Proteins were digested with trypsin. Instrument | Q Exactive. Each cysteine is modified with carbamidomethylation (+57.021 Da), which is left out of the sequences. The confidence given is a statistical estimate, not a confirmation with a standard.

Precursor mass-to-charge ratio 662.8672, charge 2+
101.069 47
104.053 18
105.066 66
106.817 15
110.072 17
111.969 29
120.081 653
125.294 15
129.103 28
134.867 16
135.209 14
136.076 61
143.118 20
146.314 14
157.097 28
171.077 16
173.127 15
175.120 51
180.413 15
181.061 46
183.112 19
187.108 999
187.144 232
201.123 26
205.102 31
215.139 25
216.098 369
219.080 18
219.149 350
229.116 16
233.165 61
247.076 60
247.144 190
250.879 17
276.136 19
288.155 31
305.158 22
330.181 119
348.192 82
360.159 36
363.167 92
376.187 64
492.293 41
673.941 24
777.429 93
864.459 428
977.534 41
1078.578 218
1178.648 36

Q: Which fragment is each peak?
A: 175.120 -> y1, 492.293 -> y4, 777.429 -> y7, 864.459 -> y8, 977.534 -> y9, 247.144 -> b2, 348.192 -> b3, 305.158 -> y2-NH3, 330.181 -> b3-H2O, 219.149 -> a2, 173.127 -> int(VT-CO), 183.112 -> int(VT-H2O), 187.144 -> int(TI-CO), 201.123 -> int(VT), 215.139 -> int(TI), 120.081 -> immonium F

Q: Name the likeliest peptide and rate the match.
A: FVTISN[+0.9840]GIGLFR 0.95

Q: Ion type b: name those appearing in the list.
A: b2 and b3.